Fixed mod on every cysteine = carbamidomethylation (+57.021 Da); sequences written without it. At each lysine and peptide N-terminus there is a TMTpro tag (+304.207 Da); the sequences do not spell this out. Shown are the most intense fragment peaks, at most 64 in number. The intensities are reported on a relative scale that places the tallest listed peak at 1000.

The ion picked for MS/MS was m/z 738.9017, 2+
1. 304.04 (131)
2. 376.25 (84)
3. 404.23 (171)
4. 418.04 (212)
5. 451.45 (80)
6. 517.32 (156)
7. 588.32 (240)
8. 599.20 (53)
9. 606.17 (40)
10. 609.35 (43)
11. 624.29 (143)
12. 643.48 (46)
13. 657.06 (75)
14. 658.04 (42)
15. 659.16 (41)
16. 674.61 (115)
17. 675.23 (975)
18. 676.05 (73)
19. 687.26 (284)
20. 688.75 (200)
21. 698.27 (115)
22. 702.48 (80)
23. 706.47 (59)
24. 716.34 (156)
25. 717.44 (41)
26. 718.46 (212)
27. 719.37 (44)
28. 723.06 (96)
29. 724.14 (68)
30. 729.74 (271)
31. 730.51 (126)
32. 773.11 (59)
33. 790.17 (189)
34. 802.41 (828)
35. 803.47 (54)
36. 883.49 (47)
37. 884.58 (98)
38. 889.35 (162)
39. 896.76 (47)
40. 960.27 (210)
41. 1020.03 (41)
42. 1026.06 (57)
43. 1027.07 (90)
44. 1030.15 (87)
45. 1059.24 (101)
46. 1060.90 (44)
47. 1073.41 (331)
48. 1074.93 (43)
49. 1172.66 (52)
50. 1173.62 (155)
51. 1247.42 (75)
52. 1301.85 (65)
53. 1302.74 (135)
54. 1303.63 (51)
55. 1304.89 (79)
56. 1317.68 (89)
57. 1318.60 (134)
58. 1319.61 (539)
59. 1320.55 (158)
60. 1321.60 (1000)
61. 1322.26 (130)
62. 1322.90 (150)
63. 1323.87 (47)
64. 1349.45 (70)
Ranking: {"VLAVN[+0.9840]QENER": "confident, 99%"}
PTMs: deamidation on N5
Molecular formula: C56[13C]7H106N16[15N]2O22
Calculated monoisotopic mass: 1475.7905 Da
Share of listed intensity explained: 48%
Source protein: Alpha-actinin-2 (ACTN2, P35609)
Location: 272-281
Species: Homo sapiens
Residues the ladder does not order: Q6-E7
Peak assignments:
675.23	y5
802.41	b5
1073.41	y9
687.26	b4
729.74	p-H2O²⁺
588.32	b3
418.04	y3
960.27	y8
790.17	y6
404.23	b1
889.35	y7
517.32	b2
1173.62	b8
1302.74	b9
304.04	y2
376.25	a1
676.05	y5 iso1
803.47	b5 iso1
1303.63	b9 iso1

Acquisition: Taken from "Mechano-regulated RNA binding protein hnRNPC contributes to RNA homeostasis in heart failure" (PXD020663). Derived from Homo sapiens. Protein digestion was performed with trypsin. Mass spectrometer: Orbitrap Fusion Lumos. Fragmentation method: CID. Fragment m/z values are accurate only to about 0.5.